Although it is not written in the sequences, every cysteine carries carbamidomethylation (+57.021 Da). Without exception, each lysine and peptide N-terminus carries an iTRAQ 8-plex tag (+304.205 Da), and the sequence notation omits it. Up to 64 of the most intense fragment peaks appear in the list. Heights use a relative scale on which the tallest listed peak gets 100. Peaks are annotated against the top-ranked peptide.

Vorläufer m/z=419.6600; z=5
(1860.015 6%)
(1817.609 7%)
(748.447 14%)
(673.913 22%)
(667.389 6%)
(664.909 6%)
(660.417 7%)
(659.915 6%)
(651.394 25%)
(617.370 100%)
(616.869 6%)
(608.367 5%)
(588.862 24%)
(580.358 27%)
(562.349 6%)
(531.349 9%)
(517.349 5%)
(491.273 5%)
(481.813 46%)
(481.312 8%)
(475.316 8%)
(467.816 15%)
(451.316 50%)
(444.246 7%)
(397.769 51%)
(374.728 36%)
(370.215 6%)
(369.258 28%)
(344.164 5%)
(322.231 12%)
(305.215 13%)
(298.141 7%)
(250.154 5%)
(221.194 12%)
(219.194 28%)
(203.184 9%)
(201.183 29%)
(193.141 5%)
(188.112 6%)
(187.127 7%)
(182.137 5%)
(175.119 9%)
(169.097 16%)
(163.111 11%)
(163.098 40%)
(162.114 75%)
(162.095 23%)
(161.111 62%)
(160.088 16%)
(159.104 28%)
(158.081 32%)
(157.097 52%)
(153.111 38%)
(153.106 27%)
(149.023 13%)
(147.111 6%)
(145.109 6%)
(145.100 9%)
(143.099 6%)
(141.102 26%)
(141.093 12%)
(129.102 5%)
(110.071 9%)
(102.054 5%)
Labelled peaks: {"451.32": "y1", "580.36": "y2", "651.39": "y3", "748.45": "y4", "374.73": "y4++", "369.26": "b1++", "397.77": "b2++", "481.81": "b4++", "531.35": "b5++", "588.86": "b6++", "617.37": "b7++", "673.91": "b8++", "562.35": "y2-H2O", "608.37": "b7-H2O++", "664.91": "b8-H2O++", "298.14": "int. PAE", "102.05": "immonium E", "305.22": "whole tag"}
Ranking:
- KGPAVDGLPAEK (confidence 0.99)
Modifications: only the fixed ones
Elemental formula: C73[13C]21H160N23[15N]3O26
Calculated monoisotopic mass: 2093.2613 Da
Share of listed intensity explained: 39%
Neutral mass: 2093.264 Da
Residues whose order the peaks leave open: P3-A4

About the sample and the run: Taxonomy: Phaeodactylum tricornutum. Conditions of this sample: material: cells; fraction: fraction 2. MS/MS acquired on LTQ Orbitrap Velos.